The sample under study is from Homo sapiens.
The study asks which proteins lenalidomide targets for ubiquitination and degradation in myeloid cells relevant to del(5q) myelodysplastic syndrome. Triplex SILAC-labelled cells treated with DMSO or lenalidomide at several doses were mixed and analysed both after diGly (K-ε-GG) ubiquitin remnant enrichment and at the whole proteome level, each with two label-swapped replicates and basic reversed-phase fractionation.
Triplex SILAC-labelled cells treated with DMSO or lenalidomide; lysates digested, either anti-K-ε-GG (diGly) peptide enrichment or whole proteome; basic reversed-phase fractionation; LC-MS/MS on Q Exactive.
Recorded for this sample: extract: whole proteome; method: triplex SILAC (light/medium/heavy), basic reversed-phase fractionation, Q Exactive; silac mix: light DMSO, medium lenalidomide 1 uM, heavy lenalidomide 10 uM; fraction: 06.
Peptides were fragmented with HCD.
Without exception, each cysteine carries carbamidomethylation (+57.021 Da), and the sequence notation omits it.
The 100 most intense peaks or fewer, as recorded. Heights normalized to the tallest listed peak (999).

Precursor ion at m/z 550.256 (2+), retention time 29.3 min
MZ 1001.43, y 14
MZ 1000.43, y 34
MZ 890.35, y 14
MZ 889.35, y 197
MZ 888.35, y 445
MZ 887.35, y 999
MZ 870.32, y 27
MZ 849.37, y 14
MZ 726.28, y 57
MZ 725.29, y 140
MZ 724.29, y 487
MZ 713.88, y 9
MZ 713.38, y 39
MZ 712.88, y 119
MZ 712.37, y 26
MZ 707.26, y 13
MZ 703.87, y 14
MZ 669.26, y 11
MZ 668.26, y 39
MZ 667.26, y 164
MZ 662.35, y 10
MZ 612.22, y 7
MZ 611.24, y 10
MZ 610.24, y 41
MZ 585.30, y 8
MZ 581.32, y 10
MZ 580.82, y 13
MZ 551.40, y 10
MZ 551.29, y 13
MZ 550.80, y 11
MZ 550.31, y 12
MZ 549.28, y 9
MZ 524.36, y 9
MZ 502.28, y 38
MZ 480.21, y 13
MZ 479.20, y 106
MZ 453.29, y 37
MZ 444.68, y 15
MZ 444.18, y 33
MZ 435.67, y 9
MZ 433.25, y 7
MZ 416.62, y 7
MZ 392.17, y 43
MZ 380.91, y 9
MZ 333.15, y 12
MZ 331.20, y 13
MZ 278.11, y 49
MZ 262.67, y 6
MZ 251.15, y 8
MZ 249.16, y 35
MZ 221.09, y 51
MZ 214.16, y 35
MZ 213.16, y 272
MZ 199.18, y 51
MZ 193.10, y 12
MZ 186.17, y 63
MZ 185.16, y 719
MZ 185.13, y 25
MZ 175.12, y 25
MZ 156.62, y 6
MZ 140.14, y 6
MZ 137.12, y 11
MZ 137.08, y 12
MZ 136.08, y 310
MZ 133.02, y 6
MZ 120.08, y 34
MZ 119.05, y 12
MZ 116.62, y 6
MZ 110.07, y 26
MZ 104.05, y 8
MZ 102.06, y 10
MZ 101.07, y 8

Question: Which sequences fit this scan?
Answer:
1) VIYGGMSGCR 0.99

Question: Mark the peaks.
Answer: y8 = 887.35, a2 = 185.16, y7 = 724.29, y8 M+1 = 888.35, immonium Y = 136.08, b2 = 213.16, y8 M+2 = 889.35, y6 = 667.26, y7 M+1 = 725.29, y4 = 479.20, a2 M+1 = 186.17, internal YG = 221.09, internal YGG = 278.11, y3 = 392.17, y5 = 610.24, y6 M+1 = 668.26, b2 M+1 = 214.16, y9 = 1000.43, y8(2+) = 444.18, y8-NH3 = 870.32, y1 = 175.12, y8(2+) M+1 = 444.68, y8 M+3 = 890.35, y9 M+1 = 1001.43, y4 M+1 = 480.21, y7-NH3 = 707.26, internal YG-CO = 193.10, immonium Y M+1 = 137.08, y6 M+2 = 669.26, y5 M+1 = 611.24, y8-NH3(2+) = 435.67, immonium M = 104.05, b4 = 433.25

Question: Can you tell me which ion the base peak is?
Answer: m/z 887.35 is assigned as y8, that is, the last 8 residues (YGGMSGCR), charge 1+.

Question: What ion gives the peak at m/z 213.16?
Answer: m/z 213.16 is assigned as b2, that is, the first 2 residues (VI), charge 1+.

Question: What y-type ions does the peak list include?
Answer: y1, y3, y4, y5, y6, y7, y8 and y9.